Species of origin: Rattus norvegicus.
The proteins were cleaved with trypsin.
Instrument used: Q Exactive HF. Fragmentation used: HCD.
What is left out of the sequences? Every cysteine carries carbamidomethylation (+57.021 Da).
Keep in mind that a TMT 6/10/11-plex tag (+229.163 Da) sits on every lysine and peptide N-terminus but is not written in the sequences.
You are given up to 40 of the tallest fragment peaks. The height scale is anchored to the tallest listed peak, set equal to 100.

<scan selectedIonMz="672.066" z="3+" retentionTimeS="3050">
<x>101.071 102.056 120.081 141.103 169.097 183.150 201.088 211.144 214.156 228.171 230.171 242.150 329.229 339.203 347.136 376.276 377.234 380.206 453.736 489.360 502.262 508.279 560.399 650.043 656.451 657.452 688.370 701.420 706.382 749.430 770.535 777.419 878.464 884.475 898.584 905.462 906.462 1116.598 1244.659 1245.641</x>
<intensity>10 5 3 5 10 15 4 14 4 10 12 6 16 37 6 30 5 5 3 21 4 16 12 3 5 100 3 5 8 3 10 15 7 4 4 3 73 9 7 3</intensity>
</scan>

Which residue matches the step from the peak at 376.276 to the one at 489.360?
The peaks are 113.084 apart, matching leucine or isoleucine (L/I) with residue mass 113.084.

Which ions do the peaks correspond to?
- 101.071: imm(Q)
- 102.056: imm(E)
- 120.081: imm(F)
- 141.103: int(PA-CO)
- 169.097: int(PA)
- 183.150: int(PL-CO)
- 201.088: int(AE)
- 211.144: int(PL)
- 214.156: int(LQ-CO)
- 230.171: tag ion
- 242.150: int(LQ)
- 329.229: y4(2+)
- 339.203: int(PLQ)
- 376.276: y1
- 489.360: y2
- 508.279: b2
- 560.399: y3
- 657.452: y4
- 688.370: b4-H2O
- 706.382: b4
- 770.535: y5
- 777.419: b5
- 878.464: a6
- 906.462: b6
- 1116.598: b8
- 1244.659: b9

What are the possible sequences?
FMPTAEPLQLPAIK (prob. 99%)

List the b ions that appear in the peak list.
b2, b4, b5, b6, b8 and b9.

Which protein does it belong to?
Vitamin D-binding protein (Gc, P04276), residues 314 to 327.